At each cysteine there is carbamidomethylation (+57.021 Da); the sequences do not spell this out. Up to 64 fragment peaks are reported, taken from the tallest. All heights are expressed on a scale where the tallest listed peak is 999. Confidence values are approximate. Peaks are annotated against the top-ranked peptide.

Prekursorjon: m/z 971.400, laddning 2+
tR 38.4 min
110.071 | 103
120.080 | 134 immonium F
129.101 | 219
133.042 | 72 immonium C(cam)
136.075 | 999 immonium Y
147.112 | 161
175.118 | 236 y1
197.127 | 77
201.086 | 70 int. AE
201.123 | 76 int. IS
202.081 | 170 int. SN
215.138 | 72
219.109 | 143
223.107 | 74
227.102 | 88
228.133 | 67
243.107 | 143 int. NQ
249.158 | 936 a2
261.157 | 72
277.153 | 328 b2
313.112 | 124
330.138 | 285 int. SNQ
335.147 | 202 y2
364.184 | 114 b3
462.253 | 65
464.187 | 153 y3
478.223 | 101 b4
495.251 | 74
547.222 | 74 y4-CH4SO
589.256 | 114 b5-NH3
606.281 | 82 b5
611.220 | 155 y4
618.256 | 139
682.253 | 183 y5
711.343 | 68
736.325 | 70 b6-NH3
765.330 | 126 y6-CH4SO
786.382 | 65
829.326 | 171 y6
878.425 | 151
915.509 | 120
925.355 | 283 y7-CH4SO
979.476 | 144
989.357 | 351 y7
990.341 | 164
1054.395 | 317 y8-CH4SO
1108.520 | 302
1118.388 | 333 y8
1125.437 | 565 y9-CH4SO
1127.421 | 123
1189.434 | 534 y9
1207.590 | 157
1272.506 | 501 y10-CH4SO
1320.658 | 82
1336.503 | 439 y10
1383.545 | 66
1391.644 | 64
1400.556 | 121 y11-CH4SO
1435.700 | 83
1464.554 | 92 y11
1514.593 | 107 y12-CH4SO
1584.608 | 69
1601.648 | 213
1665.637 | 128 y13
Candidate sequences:
* YISNQFAECFAM(ox)ECR, 99%
Elemental formula: C82H120N22O27S3; Calculated monoisotopic mass: 1940.7855 Da; Share of listed intensity explained: 72%; Backbone bonds with an ion: 13 of 14; Neutral mass: 1940.785 Da; Residues whose order the peaks leave open: Y1-I2

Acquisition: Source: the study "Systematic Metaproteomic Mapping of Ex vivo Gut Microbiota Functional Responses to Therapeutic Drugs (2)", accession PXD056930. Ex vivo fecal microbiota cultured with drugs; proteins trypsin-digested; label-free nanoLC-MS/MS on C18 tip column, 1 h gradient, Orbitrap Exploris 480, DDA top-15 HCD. The digest was prepared with trypsin. Mass spectrometer: Orbitrap Exploris 480. Fragmentation method: HCD.